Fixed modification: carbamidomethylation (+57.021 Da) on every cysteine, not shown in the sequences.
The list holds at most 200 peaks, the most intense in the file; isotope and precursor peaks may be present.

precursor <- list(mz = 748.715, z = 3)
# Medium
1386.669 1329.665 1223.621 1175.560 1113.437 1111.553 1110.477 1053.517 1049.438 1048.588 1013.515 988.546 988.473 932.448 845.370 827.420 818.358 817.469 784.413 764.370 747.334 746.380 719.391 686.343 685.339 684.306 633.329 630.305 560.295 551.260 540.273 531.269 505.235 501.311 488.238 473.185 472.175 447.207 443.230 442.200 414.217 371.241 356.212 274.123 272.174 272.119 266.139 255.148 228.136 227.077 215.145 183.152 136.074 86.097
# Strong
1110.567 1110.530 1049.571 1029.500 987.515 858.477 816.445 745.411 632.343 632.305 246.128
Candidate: IEEDVVVTDSGIELLTCVPR
P(correct): 90%
Other contenders: none found
Elemental formula: C96H162N24O35S; Calculated mass: 2243.1355 Da; Source protein: Xaa-Pro dipeptidase (PEPD, P12955); Species: Homo sapiens; Precursor neutral mass: 2243.123 Da
Fragment ions: 86.10: imm. L/I, 255.15: y(2)-NH3, 266.14: y(4)++, 272.17: y(2), 371.24: y(3), 473.19: internal-EEDV, 531.27: y(4), 685.34: b(6), 686.34: b(6) isotope, 745.41: y(6), 784.41: b(7), 858.48: y(7), 987.52: y(8), 1386.67: b(13)

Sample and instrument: The sample was prepared from Homo sapiens. Enzyme used for proteolysis: trypsin. Source instrument: TripleTOF 5600.